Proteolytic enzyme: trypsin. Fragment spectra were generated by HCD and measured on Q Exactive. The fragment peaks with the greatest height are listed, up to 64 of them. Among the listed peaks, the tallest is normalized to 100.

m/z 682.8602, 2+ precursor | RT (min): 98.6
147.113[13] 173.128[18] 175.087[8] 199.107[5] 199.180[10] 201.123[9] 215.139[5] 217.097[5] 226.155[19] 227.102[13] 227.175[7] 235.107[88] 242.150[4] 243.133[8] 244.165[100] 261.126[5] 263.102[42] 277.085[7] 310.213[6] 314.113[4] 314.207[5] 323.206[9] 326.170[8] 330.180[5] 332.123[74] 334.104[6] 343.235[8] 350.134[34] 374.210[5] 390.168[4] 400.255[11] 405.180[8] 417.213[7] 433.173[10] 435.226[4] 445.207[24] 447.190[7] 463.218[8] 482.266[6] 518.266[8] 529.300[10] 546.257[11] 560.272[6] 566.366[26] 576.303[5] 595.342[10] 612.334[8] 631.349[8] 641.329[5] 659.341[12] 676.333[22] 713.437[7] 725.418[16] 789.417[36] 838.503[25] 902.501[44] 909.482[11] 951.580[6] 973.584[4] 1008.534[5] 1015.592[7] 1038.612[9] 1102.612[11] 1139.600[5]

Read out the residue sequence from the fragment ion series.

Precursor (2+) at m/z 682.8602: neutral mass 1363.706 Da.

y series (read from the C-terminus; start 19.018, water plus a proton):
y1 147.113: +128.095 = K
y2 244.165: +97.052 = P
y3 343.235: +99.070 = V
y4 400.255: +57.020 = G
y5 529.300: +129.045 = E
y6 676.333: +147.033 = M(+15.99)
y7 789.417: +113.084 = L/I
y8 902.501: +113.084 = L/I
y9 1015.592: +113.091 = L/I
y10 1102.612: +87.020 = S
From the final y ion to the full peptide (MH+): 262.10 = tentatively D + F, order unknown

b ions, from the N-terminus, starting at a proton (1.007):
b2 263.102: +262.095 = tentatively D + F, or M + M, order unknown
b3 350.134: +87.032 = S
b4 463.218: +113.084 = L/I
b5 576.303: +113.085 = L/I

Partial sequence: [gap 262.095]SLLLM[Oxidation]EGVPK. L is written for L/I.

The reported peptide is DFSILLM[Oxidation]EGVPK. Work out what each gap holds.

- DF: calculated 262.095, observed 262.095
Total: 1363.706 Da calculated, 1363.706 Da from the precursor.

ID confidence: very high
Ion assignments:
- y1, 147.113
- y2, 244.165
- y3, 343.235
- y4, 400.255
- y5, 529.300
- y6, 676.333
- y7, 789.417
- y8, 902.501
- y9, 1015.592
- y10, 1102.612
- b2, 263.102
- b3, 350.134
- b4, 463.218
- b5, 576.303
- y2-H2O, 226.155
- y6-CH4SO, 612.334
- y7-CH4SO, 725.418
- y8-CH4SO, 838.503
- y10-CH4SO, 1038.612
- b3-H2O, 332.123
- b4-H2O, 445.207
- a2, 235.107
- a4, 435.226
- internal-SI-CO, 173.128
- internal-IL-CO, 199.180
- internal-SI, 201.123
- internal-IL, 227.175
- internal-LM[Oxidation], 261.126
- internal-M[Oxidation]E, 277.085
- internal-SIL, 314.207
- internal-M[Oxidation]EG, 334.104
- internal-LLM[Oxidation], 374.210
- internal-LM[Oxidation]E, 390.168
- internal-M[Oxidation]EGV, 433.173
- internal-LM[Oxidation]EG, 447.190